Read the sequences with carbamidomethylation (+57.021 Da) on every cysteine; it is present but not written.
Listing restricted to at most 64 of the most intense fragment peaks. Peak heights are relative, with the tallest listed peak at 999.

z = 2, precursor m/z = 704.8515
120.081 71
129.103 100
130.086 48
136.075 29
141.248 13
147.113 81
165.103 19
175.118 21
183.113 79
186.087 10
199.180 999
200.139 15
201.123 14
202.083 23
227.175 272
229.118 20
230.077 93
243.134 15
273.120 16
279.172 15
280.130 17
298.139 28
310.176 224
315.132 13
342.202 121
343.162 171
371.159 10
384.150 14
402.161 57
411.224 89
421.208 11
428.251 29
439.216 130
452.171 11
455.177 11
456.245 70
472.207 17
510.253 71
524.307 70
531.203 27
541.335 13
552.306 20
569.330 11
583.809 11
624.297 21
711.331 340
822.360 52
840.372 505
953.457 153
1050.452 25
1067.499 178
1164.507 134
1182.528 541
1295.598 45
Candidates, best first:
1. LLDNLESNAEYK	99%
Formula: C61H97N15O23; Theoretical neutral mass: 1407.6882 Da; Source protein: Large ribosomal subunit protein uL22 (rpl22p, A0A060HD96); Organism: Nitrososphaera viennensis; Order not fixed by the main ion series: none
Peak labels:
120.081 71 none
129.103 100 y1-H2O
130.086 48 y1-NH3
136.075 29 Imm-Y
141.248 13 none
147.113 81 y1
165.103 19 none
175.118 21 none
183.113 79 none
186.087 10 NA internal
199.180 999 a2
200.139 15 none
201.123 14 LD-CO internal
202.083 23 SN internal
227.175 272 b2
229.118 20 LD internal
230.077 93 DN internal
243.134 15 LE internal
273.120 16 SNA internal
279.172 15 none
280.130 17 none
298.139 28 none
310.176 224 y2
315.132 13 NAE internal
342.202 121 b3
343.162 171 LDN internal
371.159 10 none
384.150 14 none
402.161 57 ESNA internal
411.224 89 none
421.208 11 y3-H2O
428.251 29 a4
439.216 130 y3
452.171 11 none
455.177 11 none
456.245 70 b4
472.207 17 DNLE internal
510.253 71 y4
524.307 70 none
531.203 27 none
541.335 13 a5
552.306 20 b5-NH3
569.330 11 b5
583.809 11 none
624.297 21 y5
711.331 340 y6
822.360 52 y7-H2O
840.372 505 y7
953.457 153 y8
1050.452 25 none
1067.499 178 y9
1164.507 134 y10-H2O
1182.528 541 y10
1295.598 45 none

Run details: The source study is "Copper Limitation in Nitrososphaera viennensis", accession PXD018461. The specimen is from Nitrososphaera viennensis EN76. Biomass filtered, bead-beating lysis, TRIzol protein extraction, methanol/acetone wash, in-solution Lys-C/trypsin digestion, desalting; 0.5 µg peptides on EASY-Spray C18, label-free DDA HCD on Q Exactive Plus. Recorded for this sample: strain: EN76; material: cells; treatment: copper limitation (TETA chelator); time: 13 days; extract: TRIzol protein extract. Proteolysis was carried out with trypsin. Mass spectrometer used: Q Exactive Plus. Charge deconvolution was applied to those fragments whose charge was readable.